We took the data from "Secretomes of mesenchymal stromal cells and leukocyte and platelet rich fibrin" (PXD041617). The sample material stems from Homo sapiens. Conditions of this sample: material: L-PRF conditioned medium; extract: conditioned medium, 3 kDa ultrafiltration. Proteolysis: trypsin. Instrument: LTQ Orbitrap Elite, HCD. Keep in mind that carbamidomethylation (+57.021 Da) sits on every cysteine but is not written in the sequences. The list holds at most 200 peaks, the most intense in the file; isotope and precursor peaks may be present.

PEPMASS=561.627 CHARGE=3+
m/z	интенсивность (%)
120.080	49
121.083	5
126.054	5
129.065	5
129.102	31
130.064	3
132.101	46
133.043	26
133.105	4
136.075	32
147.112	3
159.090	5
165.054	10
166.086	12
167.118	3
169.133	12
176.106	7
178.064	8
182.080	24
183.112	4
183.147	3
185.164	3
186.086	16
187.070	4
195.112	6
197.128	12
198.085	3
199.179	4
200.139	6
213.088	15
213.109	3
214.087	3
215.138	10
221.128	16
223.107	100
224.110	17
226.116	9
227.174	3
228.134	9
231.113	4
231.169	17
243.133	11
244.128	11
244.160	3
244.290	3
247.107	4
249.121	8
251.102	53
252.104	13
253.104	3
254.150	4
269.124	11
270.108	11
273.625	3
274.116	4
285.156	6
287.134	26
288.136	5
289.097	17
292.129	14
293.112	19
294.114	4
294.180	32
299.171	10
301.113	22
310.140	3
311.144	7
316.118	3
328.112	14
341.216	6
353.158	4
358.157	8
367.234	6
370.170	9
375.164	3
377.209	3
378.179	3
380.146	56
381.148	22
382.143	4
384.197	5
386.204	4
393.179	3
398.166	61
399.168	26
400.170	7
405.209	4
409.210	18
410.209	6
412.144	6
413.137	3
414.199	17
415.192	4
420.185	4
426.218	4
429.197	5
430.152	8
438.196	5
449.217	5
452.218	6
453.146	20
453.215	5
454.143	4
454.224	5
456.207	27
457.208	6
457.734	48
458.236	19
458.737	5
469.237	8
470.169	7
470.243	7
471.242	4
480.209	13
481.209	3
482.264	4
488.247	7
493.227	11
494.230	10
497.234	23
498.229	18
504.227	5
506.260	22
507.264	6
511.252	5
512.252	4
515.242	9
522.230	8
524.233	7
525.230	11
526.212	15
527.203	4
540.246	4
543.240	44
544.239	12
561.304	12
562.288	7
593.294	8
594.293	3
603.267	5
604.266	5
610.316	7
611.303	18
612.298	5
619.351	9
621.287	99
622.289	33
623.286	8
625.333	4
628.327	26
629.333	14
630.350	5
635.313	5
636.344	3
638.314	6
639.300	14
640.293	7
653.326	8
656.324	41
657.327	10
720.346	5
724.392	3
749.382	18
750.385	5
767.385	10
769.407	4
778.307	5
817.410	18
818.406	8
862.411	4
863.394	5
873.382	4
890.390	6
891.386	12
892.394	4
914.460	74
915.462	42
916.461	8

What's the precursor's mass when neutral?
Result 1681.859 Da; calc: (m/z − 1.00728) × 3.

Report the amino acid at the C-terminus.
Residue: phenylalanine (F).

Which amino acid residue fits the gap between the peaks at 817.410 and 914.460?
Difference 97.050, in line with proline (P) (residue mass 97.053).

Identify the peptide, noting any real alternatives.
IEDANLIPPVPDDKF [99%]

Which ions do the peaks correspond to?
166.09 = y1, 294.18 = y2, 409.21 = y3, 524.23 = y4, 621.29 = y5, 311.14 = y5(2+), 720.35 = y6, 817.41 = y7, 914.46 = y8, 457.73 = y8(2+), 243.13 = b2, 358.16 = b3, 429.20 = b4, 543.24 = b5, 656.32 = b6, 769.41 = b7, 604.27 = y5-NH3, 449.22 = y8-NH3(2+), 525.23 = b5-H2O, 526.21 = b5-NH3, 638.31 = b6-H2O, 639.30 = b6-NH3, 215.14 = a2, 515.24 = a5, 628.33 = a6, 299.17 = internal ANL, 301.11 = internal DAN, 328.11 = internal PDD, 341.22 = internal NLI, 414.20 = internal DANL, 430.15 = internal EDAN, 456.21 = internal PDDK, 506.26 = internal PPVPD, 120.08 = F immonium, 121.08 = F immonium+i, 457.21 = internal PDDK+i, 458.24 = y8(2+)+i, 458.74 = y8(2+)+2i, 507.26 = internal PPVPD+i, 544.24 = b5+i, 622.29 = y5+i, 629.33 = a6+i, 657.33 = b6+i, 915.46 = y8+i, 916.46 = y8+2i